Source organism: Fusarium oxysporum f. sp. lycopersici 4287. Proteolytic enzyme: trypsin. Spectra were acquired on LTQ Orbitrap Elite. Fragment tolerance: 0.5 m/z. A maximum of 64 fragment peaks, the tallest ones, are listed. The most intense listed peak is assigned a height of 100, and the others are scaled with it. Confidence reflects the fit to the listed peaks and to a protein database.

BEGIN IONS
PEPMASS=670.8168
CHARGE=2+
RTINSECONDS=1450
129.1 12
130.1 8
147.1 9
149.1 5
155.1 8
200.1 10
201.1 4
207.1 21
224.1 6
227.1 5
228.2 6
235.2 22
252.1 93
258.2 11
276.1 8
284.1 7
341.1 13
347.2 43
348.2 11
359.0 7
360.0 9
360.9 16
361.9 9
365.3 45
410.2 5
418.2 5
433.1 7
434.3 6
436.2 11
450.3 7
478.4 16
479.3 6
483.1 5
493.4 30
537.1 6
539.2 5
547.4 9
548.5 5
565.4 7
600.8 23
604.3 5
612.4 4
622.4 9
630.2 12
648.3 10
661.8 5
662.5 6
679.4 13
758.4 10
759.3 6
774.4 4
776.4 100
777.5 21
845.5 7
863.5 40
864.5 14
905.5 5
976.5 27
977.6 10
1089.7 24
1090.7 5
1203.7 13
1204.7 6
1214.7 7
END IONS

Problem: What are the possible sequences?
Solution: HNILSPGEGC[Carbamidomethyl]EK - 99%

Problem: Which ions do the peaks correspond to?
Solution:
m/z 776.4: y7+
m/z 252.1: b2+
m/z 365.3: b3+
m/z 347.2: b3-H2O+
m/z 863.5: y8+
m/z 493.4: y4+
m/z 976.5: y9+
m/z 1089.7: y10+
m/z 235.2: b2-NH3+
m/z 777.5: y7+ 13C
m/z 478.4: b4+
m/z 864.5: y8+ 13C
m/z 1203.7: y11+
m/z 679.4: y6+
m/z 129.1: y1-H2O+
m/z 436.2: y3+
m/z 258.2: y2-H2O+
m/z 977.6: y9+ 13C
m/z 758.4: y7-H2O+
m/z 147.1: y1+
m/z 622.4: y5+
m/z 547.4: b5-H2O+
m/z 845.5: y8-H2O+
m/z 565.4: b5+
m/z 1204.7: y11+ 13C
m/z 479.3: b4+ 13C
m/z 604.3: y5-H2O+
m/z 905.5: b9+
m/z 1090.7: y10+ 13C
m/z 661.8: precursor-H2O++
m/z 418.2: y3-H2O+

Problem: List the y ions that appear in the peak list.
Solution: y1, y3, y4, y5, y6, y7, y8, y9, y10 and y11.